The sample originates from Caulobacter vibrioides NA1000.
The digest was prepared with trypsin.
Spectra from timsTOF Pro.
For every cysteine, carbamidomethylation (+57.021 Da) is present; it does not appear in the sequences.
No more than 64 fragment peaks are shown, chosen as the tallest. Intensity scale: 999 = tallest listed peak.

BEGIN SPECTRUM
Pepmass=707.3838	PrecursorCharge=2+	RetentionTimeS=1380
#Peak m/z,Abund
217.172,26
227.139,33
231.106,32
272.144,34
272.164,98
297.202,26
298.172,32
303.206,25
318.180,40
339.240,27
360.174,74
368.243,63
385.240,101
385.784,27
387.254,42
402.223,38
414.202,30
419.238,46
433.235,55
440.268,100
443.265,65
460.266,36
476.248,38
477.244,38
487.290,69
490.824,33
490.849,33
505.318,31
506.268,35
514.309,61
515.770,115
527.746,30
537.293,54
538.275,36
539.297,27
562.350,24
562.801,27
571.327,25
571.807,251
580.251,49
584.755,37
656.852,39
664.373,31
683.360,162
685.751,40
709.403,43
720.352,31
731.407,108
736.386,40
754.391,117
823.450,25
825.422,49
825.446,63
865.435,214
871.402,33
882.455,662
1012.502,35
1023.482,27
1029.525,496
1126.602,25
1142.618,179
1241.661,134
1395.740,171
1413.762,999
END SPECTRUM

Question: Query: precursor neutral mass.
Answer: 1412.753 Da, which is the difference m/z − 1.00728 multiplied by 2.

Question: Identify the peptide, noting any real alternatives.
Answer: TAVLFGAAQDHKR (99%)

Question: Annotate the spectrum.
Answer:
440.268,y3
683.360,y5
754.391,y6
825.422,y7
882.455,y8
1029.525,y9
1142.618,y10
571.807,y10 2+
1241.661,y11
656.852,y12 2+
272.164,b3
385.240,b4
731.407,b8
537.293,y4-H2O
538.275,y4-NH3
736.386,y6-H2O
865.435,y8-NH3
1012.502,y9-NH3
506.268,y9-H2O 2+
562.801,y10-H2O 2+
514.309,b5-H2O
571.327,b6-H2O
1413.762,p
318.180,internal-LFG

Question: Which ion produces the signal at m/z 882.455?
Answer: It is y8 at m/z 882.455: the last 8 residues (GAAQDHKR), charge 1+.

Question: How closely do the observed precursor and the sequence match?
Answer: Against the calculated m/z of 707.3835, the error is +0.4 ppm.